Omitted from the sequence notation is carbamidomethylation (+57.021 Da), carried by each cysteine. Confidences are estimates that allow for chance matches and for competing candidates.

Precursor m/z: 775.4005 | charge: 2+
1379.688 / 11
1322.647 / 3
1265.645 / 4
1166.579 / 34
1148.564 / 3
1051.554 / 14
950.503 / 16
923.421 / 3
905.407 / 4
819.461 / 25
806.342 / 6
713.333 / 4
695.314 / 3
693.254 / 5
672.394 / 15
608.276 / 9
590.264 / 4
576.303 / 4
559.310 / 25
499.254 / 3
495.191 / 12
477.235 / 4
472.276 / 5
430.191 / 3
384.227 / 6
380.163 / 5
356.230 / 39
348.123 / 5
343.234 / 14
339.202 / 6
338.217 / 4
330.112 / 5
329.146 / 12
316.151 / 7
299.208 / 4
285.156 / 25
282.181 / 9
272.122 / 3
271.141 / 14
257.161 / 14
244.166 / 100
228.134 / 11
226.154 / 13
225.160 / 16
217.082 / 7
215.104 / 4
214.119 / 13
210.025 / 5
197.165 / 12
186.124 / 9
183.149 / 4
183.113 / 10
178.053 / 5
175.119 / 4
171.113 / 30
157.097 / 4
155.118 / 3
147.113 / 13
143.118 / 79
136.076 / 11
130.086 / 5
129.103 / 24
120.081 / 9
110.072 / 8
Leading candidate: GLGGVDTMFISEVPK
Conf.: almost certain, 99%
Modified residues: none; Molecular formula: C69H112N16O22S; Bonds covered: 13 of 14; Protein match: Quinone oxidoreductase-like protein (LtaPh_2311500, A0A640KGB7); Protein positions: 9-23; Precursor neutral mass: 1548.786 Da
Identified fragments: 120.08: imm. F, 129.10: y1-H2O, 130.09: y1-NH3, 143.12: a2, 147.11: y1, 157.10: internal-GV, 171.11: b2, 214.12: internal-GGV, 215.10: internal-VD, 217.08: internal-DT, 226.15: y2-H2O, 228.13: b3, 244.17: y2, 257.16: a4, 272.12: internal-GVD, 285.16: b4, 316.15: internal-VDT, 329.15: internal-GGVD, 330.11: internal-DTM-H2O, 343.23: y3, 348.12: internal-DTM, 356.23: a5, 380.16: internal-TMF, 384.23: b5, 472.28: y4, 477.24: internal-FISE, 495.19: internal-DTMF, 499.25: b6, 559.31: y5, 672.39: y6, 713.33: b8-H2O, 819.46: y7, 950.50: y8, 1051.55: y9, 1148.56: y10-H2O, 1166.58: y10, 1265.65: y11, 1379.69: y13

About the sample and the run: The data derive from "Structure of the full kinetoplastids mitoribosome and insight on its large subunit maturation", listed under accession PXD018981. The study's record names Leishmania tarentolae and Trypanosoma cruzi cruzi. The protein sample was treated with trypsin for digestion. Instrument used: Q Exactive. Fragmentation used: HCD.